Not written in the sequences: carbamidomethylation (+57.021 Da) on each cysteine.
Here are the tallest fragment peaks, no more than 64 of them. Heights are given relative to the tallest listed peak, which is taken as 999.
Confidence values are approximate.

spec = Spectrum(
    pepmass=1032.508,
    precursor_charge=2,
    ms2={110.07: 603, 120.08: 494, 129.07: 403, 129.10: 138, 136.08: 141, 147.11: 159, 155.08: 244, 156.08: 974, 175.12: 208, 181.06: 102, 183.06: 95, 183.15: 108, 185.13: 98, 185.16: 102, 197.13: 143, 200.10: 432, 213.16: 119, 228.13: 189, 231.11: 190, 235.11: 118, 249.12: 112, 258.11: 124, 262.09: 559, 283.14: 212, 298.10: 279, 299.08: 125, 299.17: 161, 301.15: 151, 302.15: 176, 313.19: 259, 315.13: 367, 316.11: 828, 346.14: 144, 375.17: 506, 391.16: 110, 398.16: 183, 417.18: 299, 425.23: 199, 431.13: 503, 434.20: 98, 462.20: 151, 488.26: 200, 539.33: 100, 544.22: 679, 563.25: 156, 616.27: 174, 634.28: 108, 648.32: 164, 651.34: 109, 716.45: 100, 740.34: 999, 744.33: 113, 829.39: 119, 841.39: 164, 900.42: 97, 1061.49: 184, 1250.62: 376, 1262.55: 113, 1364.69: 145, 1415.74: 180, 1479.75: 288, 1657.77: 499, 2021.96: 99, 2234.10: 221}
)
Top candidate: ALQMQQNPDALCGIVFMK, highly likely
Monoisotopic mass: 2063.0002 Da
Backbone bonds with an ion: 4 of 17
Neutral mass: 2063.001 Da
Explained peaks: 120.08 Imm-F, 129.10 y1-H2O+, 147.11 y1+, 185.13 b2+, 313.19 b3+, 1250.62 y11+

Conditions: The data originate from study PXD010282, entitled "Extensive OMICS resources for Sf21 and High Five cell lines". Species in the dataset: Spodoptera frugiperda and Trichoplusia ni. Recorded for this sample: strain: Sf21; material: cells; extract: tryptic peptides, high pH reversed-phase prefractionated; method: MaxQuant Andromeda peak list, HCD FTMS. Enzyme used for proteolysis: trypsin. Peaks come from MaxQuant's processed lists, in which most multiply charged fragments are given as 1+.